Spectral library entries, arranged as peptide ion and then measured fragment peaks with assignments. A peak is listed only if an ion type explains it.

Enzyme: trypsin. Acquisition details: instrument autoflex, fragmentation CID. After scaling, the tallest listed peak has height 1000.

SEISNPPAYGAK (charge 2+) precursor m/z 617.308
[
217.082:57 <b2>
275.166:29 <y3>
303.669:25 <y6^2>
330.169:85 <b3>
399.186:51 <b4-18>
409.214:38 <y8^2>
417.198:32 <b4>
438.238:36 <y4>
486.234:25 <int PPAYG>
513.239:30 <b5-18>
531.243:46 <b5>
606.318:137 <y6>
608.802:33 <prec-17^2>
703.377:1000 <y7>
817.418:246 <y8>
904.453:600 <y9>
1017.534:201 <y10>
1233.616:162 <prec>
]
Certainty: 99%